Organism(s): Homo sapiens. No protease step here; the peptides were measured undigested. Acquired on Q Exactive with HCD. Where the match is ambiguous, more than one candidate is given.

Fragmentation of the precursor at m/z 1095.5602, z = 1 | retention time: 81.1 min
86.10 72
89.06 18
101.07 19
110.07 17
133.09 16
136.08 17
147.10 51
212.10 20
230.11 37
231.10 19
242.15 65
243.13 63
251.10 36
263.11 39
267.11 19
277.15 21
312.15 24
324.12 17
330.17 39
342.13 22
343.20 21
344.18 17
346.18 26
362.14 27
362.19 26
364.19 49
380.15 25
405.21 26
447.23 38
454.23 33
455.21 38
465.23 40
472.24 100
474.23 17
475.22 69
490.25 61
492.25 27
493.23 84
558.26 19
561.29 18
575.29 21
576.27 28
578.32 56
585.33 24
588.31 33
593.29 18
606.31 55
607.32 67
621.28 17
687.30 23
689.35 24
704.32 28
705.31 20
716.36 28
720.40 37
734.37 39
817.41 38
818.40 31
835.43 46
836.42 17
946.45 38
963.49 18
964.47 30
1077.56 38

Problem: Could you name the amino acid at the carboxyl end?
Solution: L/I (leucine or isoleucine).

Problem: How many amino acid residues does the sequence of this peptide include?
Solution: Peptide length = 9 residues.

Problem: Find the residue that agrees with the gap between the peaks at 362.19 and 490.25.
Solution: The gap amounts to 128.06; the matching residue is glutamine (Q) at residue mass 128.06.

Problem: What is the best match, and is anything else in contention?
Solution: LESYLQTEL [0.99]

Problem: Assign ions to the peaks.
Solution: 362.19 = y3 | 490.25 = y4 | 243.13 = b2 | 330.17 = b3 | 493.23 = b4 | 606.31 = b5 | 734.37 = b6 | 835.43 = b7 | 964.47 = b8 | 344.18 = y3-H2O | 472.24 = y4-H2O | 585.33 = y5-H2O | 475.22 = b4-H2O | 588.31 = b5-H2O | 716.36 = b6-H2O | 817.41 = b7-H2O | 818.40 = b7-NH3 | 946.45 = b8-H2O | 465.23 = a4 | 578.32 = a5 | 1077.56 = prec-H2O | 212.10 = internal-QT-H2O | 230.11 = internal-QT | 231.10 = internal-TE | 242.15 = internal-LQ | 251.10 = internal-SY | 277.15 = internal-YL | 343.20 = internal-LQT | 346.18 = internal-SYL-H2O | 362.14 = internal-ESY-H2O | 364.19 = internal-SYL | 380.15 = internal-ESY | 405.21 = internal-YLQ | 492.25 = internal-SYLQ | 86.10 = immonium L/I | 101.07 = immonium Q | 136.08 = immonium Y

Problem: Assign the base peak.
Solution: Assignment for m/z 472.24: y4-H2O, i.e. the last 4 residues (QTEL), charge 1+ after loss of water.